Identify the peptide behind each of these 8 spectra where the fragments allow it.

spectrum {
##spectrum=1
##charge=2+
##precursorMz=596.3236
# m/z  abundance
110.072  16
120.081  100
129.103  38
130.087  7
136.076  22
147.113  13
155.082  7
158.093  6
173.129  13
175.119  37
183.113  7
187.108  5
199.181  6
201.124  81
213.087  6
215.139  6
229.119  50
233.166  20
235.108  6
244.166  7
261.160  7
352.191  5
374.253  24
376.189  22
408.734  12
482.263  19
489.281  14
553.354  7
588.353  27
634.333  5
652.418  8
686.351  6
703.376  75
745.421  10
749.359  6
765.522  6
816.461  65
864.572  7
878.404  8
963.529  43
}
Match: DLFLDVDKAR [very high]
Calculated monoisotopic mass: 1190.6295 Da; Measured neutral mass: 1190.633 Da
Ions assigned:
175.119,y1 +R
374.253,y3 +KA
489.281,y4 +D
588.353,y5 +V
352.191,y6^2+ +D
816.461,y7 +L
408.734,y7^2+
963.529,y8 +F
229.119,b2 +DL
376.189,b3 +F
703.376,b6 +LDV
158.093,y1-NH3
686.351,y6-NH3
201.124,a2
233.166,LF-CO internal
261.160,LF internal
120.081,F immonium

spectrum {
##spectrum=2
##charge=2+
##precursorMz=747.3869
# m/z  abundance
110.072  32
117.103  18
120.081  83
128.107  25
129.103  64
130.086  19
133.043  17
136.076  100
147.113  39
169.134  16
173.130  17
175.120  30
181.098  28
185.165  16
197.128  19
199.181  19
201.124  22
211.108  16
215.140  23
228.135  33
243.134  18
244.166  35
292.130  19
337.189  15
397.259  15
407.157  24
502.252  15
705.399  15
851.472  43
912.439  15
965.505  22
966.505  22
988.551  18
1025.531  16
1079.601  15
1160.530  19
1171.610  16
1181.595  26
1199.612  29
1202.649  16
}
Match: YQDVYVELSHIK [high]
Calculated monoisotopic mass: 1492.7562 Da; Protein: TRIO and F-actin-binding protein (TRIOBP, Q9H2D6); Position in protein: 2321-2332; Measured neutral mass: 1492.759 Da
Ions assigned:
147.113,y1 +K
397.259,y3 +HI
988.551,y8
1202.649,y10 +DV
292.130,b2 +YQ
407.157,b3 +D
129.103,y1-H2O
130.086,y1-NH3
110.072,H immonium
136.076,Y immonium

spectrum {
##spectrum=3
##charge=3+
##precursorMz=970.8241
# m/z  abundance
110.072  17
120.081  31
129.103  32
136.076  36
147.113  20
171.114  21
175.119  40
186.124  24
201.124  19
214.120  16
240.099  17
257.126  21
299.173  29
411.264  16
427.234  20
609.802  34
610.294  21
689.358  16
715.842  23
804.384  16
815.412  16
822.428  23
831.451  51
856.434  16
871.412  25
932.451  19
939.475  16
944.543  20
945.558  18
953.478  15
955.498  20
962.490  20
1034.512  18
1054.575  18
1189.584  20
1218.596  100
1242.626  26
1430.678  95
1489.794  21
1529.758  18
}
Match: VAQQPLSLVGC(+57.02)EVVPDPSPDHLYSFR [high]
Calculated monoisotopic mass: 2909.4382 Da; Protein: Actin filament-associated protein 1-like 2 (AFAP1L2, Q8N4X5); Position in protein: 391-416; Measured neutral mass: 2909.450 Da
Ions assigned:
175.119,y1 +R
822.428,y6
1034.512,y8 +PD
1218.596,y10 +PS
609.802,y10^2+
1430.678,y12 +PD
715.842,y12^2+
1529.758,y13 +V
1242.626,y22^2+
171.114,b2 +VA
299.173,b3 +Q
427.234,b4 +Q
201.124,LS internal
257.126,QQ internal
411.264,PLSL internal
110.072,H immonium
120.081,F immonium
136.076,Y immonium

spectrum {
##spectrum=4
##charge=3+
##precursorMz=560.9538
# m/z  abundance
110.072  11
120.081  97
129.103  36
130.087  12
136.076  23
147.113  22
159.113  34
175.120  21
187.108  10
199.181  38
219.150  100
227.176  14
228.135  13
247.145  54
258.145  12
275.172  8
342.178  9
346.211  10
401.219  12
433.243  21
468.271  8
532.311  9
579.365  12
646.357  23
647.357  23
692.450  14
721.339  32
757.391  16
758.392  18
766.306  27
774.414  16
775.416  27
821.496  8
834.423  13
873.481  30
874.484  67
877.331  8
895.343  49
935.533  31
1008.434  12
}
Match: QANKEYLLGSTAEEK [low]
Measured neutral mass: 1679.840 Da
Ions assigned:
147.113,y1 +K
721.339,y7
834.423,y8 +L
129.103,y1-H2O
130.087,y1-NH3
258.145,y2-H2O
136.076,Y immonium

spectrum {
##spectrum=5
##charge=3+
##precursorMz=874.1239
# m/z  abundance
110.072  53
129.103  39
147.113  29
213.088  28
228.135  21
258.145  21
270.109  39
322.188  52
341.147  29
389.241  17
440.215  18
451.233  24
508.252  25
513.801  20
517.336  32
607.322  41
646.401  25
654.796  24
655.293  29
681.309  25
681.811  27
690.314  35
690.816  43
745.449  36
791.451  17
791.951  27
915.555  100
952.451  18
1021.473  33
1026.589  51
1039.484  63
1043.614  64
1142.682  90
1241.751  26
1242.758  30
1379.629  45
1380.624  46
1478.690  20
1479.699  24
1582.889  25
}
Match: ALHEGVGSGSGSPDGAVVQGLVEKLEK [very high]
Calculated monoisotopic mass: 2619.3504 Da; Protein: Laminin subunit gamma-2 (LAMC2, Q13753); Position in protein: 796-822; Measured neutral mass: 2619.350 Da
Ions assigned:
147.113,y1 +K
389.241,y3 +LE
517.336,y4 +K
745.449,y6 +VE
915.555,y8 +GL
1043.614,y9 +Q
1142.682,y10 +V
1241.751,y11 +V
791.451,y15^2+
322.188,b3 +ALH
451.233,b4 +E
508.252,b5 +G
607.322,b6 +V
952.451,b11
1039.484,b12 +S
654.796,b15^2+ +PDG
1379.629,b16 +A
690.314,b16^2+
1478.690,b17 +V
129.103,y1-H2O
258.145,y2-H2O
1026.589,y9-NH3
513.801,y9-NH3^2+
1021.473,b12-H2O
681.309,b16-H2O^2+
213.088,PD internal
228.135,VQ internal
270.109,PDG internal
341.147,PDGA internal
440.215,PDGAV internal
110.072,H immonium
655.293,b15^2+ iso1
681.811,b16-H2O^2+ iso1
690.816,b16^2+ iso1
791.951,y15^2+ iso1
1242.758,y11 iso1
1380.624,b16 iso1
1479.699,b17 iso1

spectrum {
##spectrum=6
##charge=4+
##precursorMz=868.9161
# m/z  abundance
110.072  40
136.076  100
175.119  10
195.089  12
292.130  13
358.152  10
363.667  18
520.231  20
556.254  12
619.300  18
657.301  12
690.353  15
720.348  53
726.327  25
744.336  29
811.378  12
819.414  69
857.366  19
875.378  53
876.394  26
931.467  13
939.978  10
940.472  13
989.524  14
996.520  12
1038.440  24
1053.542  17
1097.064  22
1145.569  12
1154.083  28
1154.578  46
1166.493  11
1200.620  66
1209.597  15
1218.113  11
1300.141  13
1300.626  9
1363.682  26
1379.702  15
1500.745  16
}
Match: HGM(+15.99)TLTSMYQNSNIQIHHYPNGIVTVNC(+57.02)AR [very high]
Calculated monoisotopic mass: 3471.6234 Da; Protein: Transforming growth factor-beta-induced protein ig-h3 (TGFBI, Q15582); Position in protein: 187-216; Measured neutral mass: 3471.635 Da
Ions assigned:
175.119,y1 +R
520.231,y4 +NC(+57.02)A
619.300,y5 +V
720.348,y6 +T
819.414,y7 +V
989.524,y9 +GI
1200.620,y11 +PN
1363.682,y12 +Y
1500.745,y13 +H
939.978,y16^2+ +QIH
996.520,y17^2+ +I
1053.542,y18^2+ +N
1097.064,y19^2+ +S
1154.083,y20^2+ +N
1218.113,y21^2+ +Q
195.089,b2 +HG
556.254,b5 +M(+15.99)TL
657.301,b6 +T
744.336,b7 +S
875.378,b8 +M
1038.440,b9 +Y
1166.493,b10 +Q
931.467,y16-NH3^2+
1145.569,y20-NH3^2+
1209.597,y21-NH3^2+
726.327,b7-H2O
363.667,b7-H2O^2+
811.378,b8-CH4SO
857.366,b8-H2O
292.130,YQ internal
110.072,H immonium
136.076,Y immonium
940.472,y16^2+ iso1
1154.578,y20^2+ iso1

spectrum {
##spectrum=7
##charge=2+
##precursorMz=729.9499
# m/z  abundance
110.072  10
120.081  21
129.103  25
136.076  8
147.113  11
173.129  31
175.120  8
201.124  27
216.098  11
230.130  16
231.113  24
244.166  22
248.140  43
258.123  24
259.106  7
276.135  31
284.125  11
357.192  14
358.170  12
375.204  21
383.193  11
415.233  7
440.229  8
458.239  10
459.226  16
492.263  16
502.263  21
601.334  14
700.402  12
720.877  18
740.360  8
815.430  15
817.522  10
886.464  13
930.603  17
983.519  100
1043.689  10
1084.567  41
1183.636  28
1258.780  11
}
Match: TVSQIISLQTLKK [high]
Calculated monoisotopic mass: 1457.8817 Da; Protein: Ribosomal L1 domain-containing protein 1 (RSL1D1, O76021); Position in protein: 125-137; Measured neutral mass: 1457.885 Da
Ions assigned:
147.113,y1 +K
817.522,y7
930.603,y8 +I
1043.689,y9 +I
1258.780,y11 +SQ
201.124,b2 +TV
129.103,y1-H2O
173.129,a2

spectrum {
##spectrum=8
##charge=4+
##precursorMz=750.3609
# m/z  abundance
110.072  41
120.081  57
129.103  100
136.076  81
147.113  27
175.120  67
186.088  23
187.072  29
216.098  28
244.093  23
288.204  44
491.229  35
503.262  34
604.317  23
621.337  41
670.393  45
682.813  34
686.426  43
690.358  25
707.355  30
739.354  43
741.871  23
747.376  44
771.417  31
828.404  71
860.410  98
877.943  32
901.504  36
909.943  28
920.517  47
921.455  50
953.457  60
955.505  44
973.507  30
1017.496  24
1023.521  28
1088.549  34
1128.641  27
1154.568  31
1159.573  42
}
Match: QHELLSQEQSVNQLEDDGERM(+15.99)VELR [high]
Calculated monoisotopic mass: 2997.4098 Da; Protein: Envoplakin (EVPL, Q92817); Position in protein: 273-297; Measured neutral mass: 2997.414 Da
Ions assigned:
175.120,y1 +R
288.204,y2 +L
503.262,y8^2+
682.813,y11^2+ +EDD
739.354,y12^2+ +L
860.410,y14^2+ +NQ
909.943,y15^2+ +V
953.457,y16^2+ +S
1017.496,y17^2+ +Q
621.337,b5
707.355,y12-CH4SO^2+
828.404,y14-CH4SO^2+
877.943,y15-CH4SO^2+
921.455,y16-CH4SO^2+
491.229,b4-NH3
604.317,b5-NH3
690.358,b6-H2O
110.072,H immonium

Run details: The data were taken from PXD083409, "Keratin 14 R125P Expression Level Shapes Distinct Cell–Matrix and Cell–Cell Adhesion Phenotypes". Organism of origin: Homo sapiens. Sample conditions: material: integrin adhesion complexes from keratinocytes; time: 72 h culture; extract: DTBP-crosslinked integrin adhesion complex isolation, in-gel trypsin digestion. Digestion protease: trypsin. Spectra from Q Exactive HF.